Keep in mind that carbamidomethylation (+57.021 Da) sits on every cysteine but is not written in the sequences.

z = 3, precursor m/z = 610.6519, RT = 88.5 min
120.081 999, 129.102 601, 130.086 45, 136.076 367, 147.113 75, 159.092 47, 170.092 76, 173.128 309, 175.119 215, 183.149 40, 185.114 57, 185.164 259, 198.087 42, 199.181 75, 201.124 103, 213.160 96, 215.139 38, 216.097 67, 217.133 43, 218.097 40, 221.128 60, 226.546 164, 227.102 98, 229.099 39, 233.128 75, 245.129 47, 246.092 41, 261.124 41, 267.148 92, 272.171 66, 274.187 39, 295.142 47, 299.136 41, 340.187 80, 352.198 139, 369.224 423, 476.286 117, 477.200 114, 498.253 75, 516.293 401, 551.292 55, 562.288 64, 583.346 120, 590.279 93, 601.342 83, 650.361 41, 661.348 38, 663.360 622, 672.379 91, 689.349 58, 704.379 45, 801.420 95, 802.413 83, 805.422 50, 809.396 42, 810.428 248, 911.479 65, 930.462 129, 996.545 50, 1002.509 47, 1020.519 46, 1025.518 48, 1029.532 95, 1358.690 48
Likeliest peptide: SLKFPMTNTFFFPPR
Estimated probability: 99%
Modifications: none; Formula: C89H128N20O20S; Precursor error: +0.2 ppm; Matched intensity: 54%; Bonds covered: 11 of 14; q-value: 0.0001; Residues whose order the peaks leave open: S1-L2, K3-F4, P5-M6
Peak identities:
120.081 999 = immonium F, 129.102 601 = n/a, 130.086 45 = n/a, 136.076 367 = n/a, 147.113 75 = n/a, 159.092 47 = n/a, 170.092 76 = n/a, 173.128 309 = a2, 175.119 215 = y1, 183.149 40 = n/a, 185.114 57 = y3^2+, 185.164 259 = n/a, 198.087 42 = TN-H2O internal, 199.181 75 = n/a, 201.124 103 = b2, 213.160 96 = n/a, 215.139 38 = n/a, 216.097 67 = TN internal, 217.133 43 = FP-CO internal, 218.097 40 = n/a, 221.128 60 = n/a, 226.546 164 = n/a, 227.102 98 = n/a, 229.099 39 = PM internal, 233.128 75 = n/a, 245.129 47 = FP internal, 246.092 41 = n/a, 261.124 41 = n/a, 267.148 92 = FF-CO internal, 272.171 66 = y2, 274.187 39 = n/a, 295.142 47 = FF internal, 299.136 41 = n/a, 340.187 80 = n/a, 352.198 139 = y3-NH3, 369.224 423 = y3, 476.286 117 = b4, 477.200 114 = n/a, 498.253 75 = n/a, 516.293 401 = y4, 551.292 55 = n/a, 562.288 64 = n/a, 583.346 120 = n/a, 590.279 93 = n/a, 601.342 83 = n/a, 650.361 41 = n/a, 661.348 38 = n/a, 663.360 622 = y5, 672.379 91 = n/a, 689.349 58 = n/a, 704.379 45 = b6, 801.420 95 = n/a, 802.413 83 = n/a, 805.422 50 = b7, 809.396 42 = n/a, 810.428 248 = y6, 911.479 65 = y7, 930.462 129 = n/a, 996.545 50 = n/a, 1002.509 47 = b9-H2O, 1020.519 46 = b9, 1025.518 48 = y8, 1029.532 95 = n/a, 1358.690 48 = n/a

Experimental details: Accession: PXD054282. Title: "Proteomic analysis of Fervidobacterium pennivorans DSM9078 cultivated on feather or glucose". Source organism: Fervidobacterium pennivorans DSM 9078. The sample: strain: DSM 9078; genome: CP003260. Protein cleavage by trypsin. Acquisition was done on Orbitrap Exploris 480.